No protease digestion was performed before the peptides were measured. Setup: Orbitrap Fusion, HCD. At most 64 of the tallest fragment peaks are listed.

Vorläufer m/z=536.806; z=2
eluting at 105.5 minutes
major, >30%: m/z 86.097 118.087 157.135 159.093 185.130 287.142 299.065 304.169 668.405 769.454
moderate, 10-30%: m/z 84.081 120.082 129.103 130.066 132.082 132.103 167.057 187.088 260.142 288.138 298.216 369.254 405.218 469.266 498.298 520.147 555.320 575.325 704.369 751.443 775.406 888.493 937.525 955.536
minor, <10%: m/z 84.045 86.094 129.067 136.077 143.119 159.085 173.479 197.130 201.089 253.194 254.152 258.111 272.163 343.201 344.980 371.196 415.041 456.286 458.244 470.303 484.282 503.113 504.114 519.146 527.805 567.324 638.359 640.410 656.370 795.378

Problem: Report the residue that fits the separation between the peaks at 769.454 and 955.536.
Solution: The gap equals 186.082 and corresponds to tryptophan (W), which has a residue mass of 186.079.

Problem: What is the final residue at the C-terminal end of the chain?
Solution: Residue: valine (V).

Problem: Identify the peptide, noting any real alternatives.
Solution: ALLAEGITWV, very high, 99%

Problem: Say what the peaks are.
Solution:
84.045  immonium E-H2O
86.097  immonium L/I
118.087  y1
157.135  a2
159.093  immonium W
185.130  b2
201.089  int. AE
254.152  int. GIT-H2O
258.111  int. AEG
260.142  int. TW-CO
272.163  int. GIT
288.138  int. TW
298.216  b3
304.169  y2
369.254  b4
371.196  int. LAEG
405.218  y3
458.244  int. GITW
470.303  a5
498.298  b5
527.805  precursor-H2O(2+)
555.320  b6
575.325  y5
640.410  a7
668.405  b7
704.369  y6
751.443  b8-H2O
769.454  b8
775.406  y7
888.493  y8
937.525  b9-H2O
955.536  b9

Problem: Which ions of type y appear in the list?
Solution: y1, y2, y3, y5, y6, y7 and y8.

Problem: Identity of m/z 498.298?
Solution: That peak, m/z 498.298, is b5: the first 5 residues (ALLAE), charge 1+.

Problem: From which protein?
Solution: Calcium load-activated calcium channel (TMCO1, Q9UM00), residues 70 to 79.